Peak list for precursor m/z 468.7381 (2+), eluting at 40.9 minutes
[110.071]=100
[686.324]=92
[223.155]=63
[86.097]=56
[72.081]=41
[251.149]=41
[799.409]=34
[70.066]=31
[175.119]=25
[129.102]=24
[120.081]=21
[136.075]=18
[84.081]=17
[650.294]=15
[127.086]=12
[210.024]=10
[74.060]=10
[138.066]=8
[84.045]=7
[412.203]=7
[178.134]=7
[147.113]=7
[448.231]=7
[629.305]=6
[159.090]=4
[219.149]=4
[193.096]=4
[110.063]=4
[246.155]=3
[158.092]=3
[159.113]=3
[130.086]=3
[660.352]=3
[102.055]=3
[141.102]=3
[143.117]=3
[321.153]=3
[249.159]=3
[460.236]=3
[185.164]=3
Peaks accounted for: immonium L/I = 86.10 | immonium H = 110.07 | immonium F = 120.08 | immonium Y = 136.08 | y1-NH3 = 158.09 | y1 = 175.12 | a2 = 223.16 | b2 = 251.15 | y2-NH3 = 321.15 | y5 = 629.31 | y6 = 686.32 | y7 = 799.41
Candidate: HLGGFSYR, 99%
Theoretical neutral mass: 935.4613 Da
Protein match: Uncharacterized protein (RAM_37930, A0A9R0P491)
Position in protein: 45-52
Taxon: Amycolatopsis mediterranei

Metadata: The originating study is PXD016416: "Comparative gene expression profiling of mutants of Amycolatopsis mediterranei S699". The sample is from Amycolatopsis mediterranei S699. Sample details: material: cells. Cleaved with trypsin. The instrument used was Q Exactive.